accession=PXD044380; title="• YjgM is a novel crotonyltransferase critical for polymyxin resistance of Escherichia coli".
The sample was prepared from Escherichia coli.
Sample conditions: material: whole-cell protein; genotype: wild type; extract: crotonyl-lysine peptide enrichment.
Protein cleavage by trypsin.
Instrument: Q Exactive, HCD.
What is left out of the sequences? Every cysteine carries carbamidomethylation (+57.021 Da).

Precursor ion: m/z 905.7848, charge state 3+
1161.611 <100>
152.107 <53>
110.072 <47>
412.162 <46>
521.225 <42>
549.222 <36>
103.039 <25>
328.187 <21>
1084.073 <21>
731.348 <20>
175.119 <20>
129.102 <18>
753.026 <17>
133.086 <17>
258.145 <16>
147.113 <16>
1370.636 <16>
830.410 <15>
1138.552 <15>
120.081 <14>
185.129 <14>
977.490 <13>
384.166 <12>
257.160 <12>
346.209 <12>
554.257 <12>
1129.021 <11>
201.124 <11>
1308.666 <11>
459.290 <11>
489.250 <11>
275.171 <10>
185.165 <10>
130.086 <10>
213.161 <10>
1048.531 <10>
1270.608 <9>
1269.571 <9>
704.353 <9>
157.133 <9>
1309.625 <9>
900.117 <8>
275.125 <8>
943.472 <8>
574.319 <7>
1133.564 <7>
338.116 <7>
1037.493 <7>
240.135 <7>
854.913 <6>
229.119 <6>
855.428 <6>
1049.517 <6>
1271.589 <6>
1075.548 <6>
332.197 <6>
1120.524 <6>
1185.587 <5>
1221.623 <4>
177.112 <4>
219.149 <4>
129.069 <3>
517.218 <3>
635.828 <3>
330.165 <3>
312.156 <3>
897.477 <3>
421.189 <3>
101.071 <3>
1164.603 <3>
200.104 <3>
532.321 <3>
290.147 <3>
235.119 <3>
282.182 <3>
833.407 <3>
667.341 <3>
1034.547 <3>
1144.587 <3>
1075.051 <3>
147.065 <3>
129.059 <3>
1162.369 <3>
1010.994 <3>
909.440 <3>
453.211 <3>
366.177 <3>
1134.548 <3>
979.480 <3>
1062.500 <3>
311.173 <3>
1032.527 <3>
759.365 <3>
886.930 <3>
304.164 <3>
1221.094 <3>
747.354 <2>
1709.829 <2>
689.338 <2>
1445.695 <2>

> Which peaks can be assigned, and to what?
101.071  Imm-Q
110.072  Imm-H
120.081  Imm-F
129.102  y1-H2O+
130.086  y1-NH3+
147.113  y1+
257.160  y2-H2O+
258.145  y2-NH3+
275.171  y2+
282.182  internal-PLA
346.209  y3+
366.177  internal-HLD
384.166  a3+
412.162  b3+
459.290  y4+
521.225  a4+
532.321  internal-PLAIH
549.222  b4+
574.319  y5+
635.828  y10++
689.338  y6+
704.353  y11++
759.365  b6+
830.410  b7+
833.407  b14-H2O++
886.930  y14++
900.117  precursor-NH3+++
943.472  b8+
1032.527  y8+
1062.500  b17-H2O++
1075.051  y18-H2O++
1075.548  y18-NH3++
1084.073  y18++
1120.524  b18-NH3++
1129.021  b18++
1133.564  y9+
1185.587  b19++
1221.094  b20++
1308.666  b11+
1445.695  b12+

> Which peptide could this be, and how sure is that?
(-17.03)-QYHHPLAIHLDHHTK(+68.03)FDDIAQK, probability 0.99

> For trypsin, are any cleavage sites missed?
No site was missed.

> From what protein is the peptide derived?
D-tagatose-1,6-bisphosphate aldolase subunit GatY (gatY, P0C8J6), residues 72 to 93.